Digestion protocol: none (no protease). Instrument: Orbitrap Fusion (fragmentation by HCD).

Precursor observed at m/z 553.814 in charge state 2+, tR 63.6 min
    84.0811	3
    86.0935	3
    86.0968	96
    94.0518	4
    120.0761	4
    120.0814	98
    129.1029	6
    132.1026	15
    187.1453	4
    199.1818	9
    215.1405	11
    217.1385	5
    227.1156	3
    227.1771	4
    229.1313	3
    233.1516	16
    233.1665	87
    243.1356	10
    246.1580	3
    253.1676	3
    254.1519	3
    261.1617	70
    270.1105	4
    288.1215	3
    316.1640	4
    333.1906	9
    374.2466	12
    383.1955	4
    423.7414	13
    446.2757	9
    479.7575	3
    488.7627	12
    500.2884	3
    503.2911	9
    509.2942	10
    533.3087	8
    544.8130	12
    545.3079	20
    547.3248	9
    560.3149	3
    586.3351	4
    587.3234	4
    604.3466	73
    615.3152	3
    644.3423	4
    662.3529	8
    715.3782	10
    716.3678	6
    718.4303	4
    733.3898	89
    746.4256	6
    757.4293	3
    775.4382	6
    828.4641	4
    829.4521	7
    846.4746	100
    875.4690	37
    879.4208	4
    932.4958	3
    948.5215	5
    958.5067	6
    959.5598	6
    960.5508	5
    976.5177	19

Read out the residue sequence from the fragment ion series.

Precursor m/z 553.814, charge 2+, neutral mass 1105.613 Da.

y ions read from the C-terminal end; the starting point is water plus a proton (19.018):
y2 246.1580: +227.1402 = a gap (could be A + R, or L/I + N, or Q + V, in either order)
y3 333.1906: +87.0326 = S
y4 446.2757: +113.0851 = L/I
y5 547.3248: +101.0491 = T
y6 604.3466: +57.0218 = G
y7 733.3898: +129.0432 = E
y8 846.4746: +113.0848 = L/I
y9 959.5598: +113.0852 = L/I
Whole peptide (MH+) minus the last y ion: 147.06 = F

b-ion ladder, read starting at the N-terminus, from a single proton (1.007):
b2 261.1617: +260.1544 = a gap (could be F + L/I, in either order)
b3 374.2466: +113.0849 = L/I
b4 503.2911: +129.0445 = E
b5 560.3149: +57.0238 = G

What the steps support is FLLEGTLS[227.1402]; they leave the rest open. Each L may be isoleucine.

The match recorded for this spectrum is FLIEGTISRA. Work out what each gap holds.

Gap 227.1402 -> RA (227.138)
Total: 1105.613 Da calculated, 1105.613 Da from the precursor.

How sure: 99%
What each peak is:
| m/z | ion |
|---|---|
| 86.0968 | imm L/I |
| 120.0814 | imm F |
| 187.1453 | TI-CO internal |
| 199.1818 | LI-CO internal |
| 215.1405 | TI internal |
| 227.1771 | LI internal |
| 229.1313 | y2-NH3 |
| 233.1665 | a2 |
| 243.1356 | IE internal |
| 246.1580 | y2 |
| 261.1617 | b2 |
| 270.1105 | EGT-H2O internal |
| 288.1215 | EGT internal |
| 316.1640 | y3-NH3 |
| 333.1906 | y3 |
| 374.2466 | b3 |
| 423.7414 | y8^2 |
| 446.2757 | y4 |
| 500.2884 | b9-H2O^2 |
| 503.2911 | b4 |
| 509.2942 | b9^2 |
| 544.8130 | precursor-H2O^2 |
| 545.3079 | precursor-NH3^2 |
| 547.3248 | y5 |
| 560.3149 | b5 |
| 586.3351 | y6-H2O |
| 587.3234 | y6-NH3 |
| 604.3466 | y6 |
| 715.3782 | y7-H2O |
| 716.3678 | y7-NH3 |
| 733.3898 | y7 |
| 828.4641 | y8-H2O |
| 829.4521 | y8-NH3 |
| 846.4746 | y8 |
| 959.5598 | y9 |